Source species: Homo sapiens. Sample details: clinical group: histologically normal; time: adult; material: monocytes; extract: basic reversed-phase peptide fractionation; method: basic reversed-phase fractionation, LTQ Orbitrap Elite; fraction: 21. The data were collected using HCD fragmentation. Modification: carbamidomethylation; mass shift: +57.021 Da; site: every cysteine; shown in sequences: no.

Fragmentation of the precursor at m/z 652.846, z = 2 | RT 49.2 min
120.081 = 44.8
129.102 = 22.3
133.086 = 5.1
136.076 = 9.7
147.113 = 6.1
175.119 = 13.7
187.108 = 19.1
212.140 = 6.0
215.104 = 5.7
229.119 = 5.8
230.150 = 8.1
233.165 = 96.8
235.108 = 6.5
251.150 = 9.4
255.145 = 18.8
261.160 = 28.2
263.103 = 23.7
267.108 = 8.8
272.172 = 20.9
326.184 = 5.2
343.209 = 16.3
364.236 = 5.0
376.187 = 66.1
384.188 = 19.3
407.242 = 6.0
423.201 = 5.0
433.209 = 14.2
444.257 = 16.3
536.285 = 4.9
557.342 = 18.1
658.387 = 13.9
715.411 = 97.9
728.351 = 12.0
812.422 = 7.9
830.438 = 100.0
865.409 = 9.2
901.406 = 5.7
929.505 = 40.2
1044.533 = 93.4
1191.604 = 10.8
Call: LFDVDGTLTAPR
Probability correct: 99%
Formula: C58H93N15O19
Backbone bonds with an ion: 11 of 11
Species: Homo sapiens
Fragment assignments: 120.081 imm F, 175.119 y1, 187.108 internal-DV-CO, 215.104 internal-DV, 233.165 a2, 235.108 internal-FD-CO, 255.145 y2-NH3, 261.160 b2, 263.103 internal-FD, 272.172 y2, 326.184 y3-NH3, 343.209 y3, 376.187 b3, 444.257 y4, 557.342 y5, 658.387 y6, 715.411 y7, 812.422 y8-H2O, 830.438 y8, 929.505 y9, 1044.533 y10, 1191.604 y11